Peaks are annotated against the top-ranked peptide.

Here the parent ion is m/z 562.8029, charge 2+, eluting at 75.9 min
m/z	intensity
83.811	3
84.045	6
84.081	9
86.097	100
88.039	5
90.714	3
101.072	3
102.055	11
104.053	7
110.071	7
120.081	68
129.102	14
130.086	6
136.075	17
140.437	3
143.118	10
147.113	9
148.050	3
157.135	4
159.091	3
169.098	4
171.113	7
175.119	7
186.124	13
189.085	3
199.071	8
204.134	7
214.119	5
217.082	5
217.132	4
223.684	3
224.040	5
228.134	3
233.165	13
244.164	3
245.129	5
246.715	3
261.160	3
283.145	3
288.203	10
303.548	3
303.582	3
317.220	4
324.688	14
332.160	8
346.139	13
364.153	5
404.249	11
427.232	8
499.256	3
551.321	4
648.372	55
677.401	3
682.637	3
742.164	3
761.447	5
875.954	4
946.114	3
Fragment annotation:
mz,ion
84.045,imm(E-H2O)
84.081,imm(K-NH3)
86.097,imm(L/I)
102.055,a1
120.081,imm(F)
129.102,y1-H2O
130.086,y1-NH3
143.118,int(IG-CO)
147.113,y1
171.113,int(IG)
186.124,y2-H2O
189.085,a2
199.071,b2-H2O
204.134,y2
217.082,b2
217.132,int(PF-CO)
233.165,int(FL-CO)
245.129,int(PF)
261.160,int(FL)
317.220,y3
324.688,y6²⁺
332.160,int(PFS)
346.139,b3-H2O
364.153,b3
404.249,y4
551.321,y5
648.372,y6
761.447,y7
Candidate sequences:
1. ESFLPFSIGK (confident)
PTMs: none | Formula: C54H81N11O15 | Error: -0.1 ppm | Intensity explained: 75% | Bond coverage: 8 of 9 | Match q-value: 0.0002 | Measured neutral mass: 1123.591 Da | Order not fixed by the main ion series: E1-S2

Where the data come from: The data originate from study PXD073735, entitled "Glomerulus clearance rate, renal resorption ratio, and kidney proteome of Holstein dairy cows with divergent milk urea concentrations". Species sampled: Bos taurus. Peptides were produced with trypsin as the protease. The experiment used Q Exactive HF as its mass spectrometer.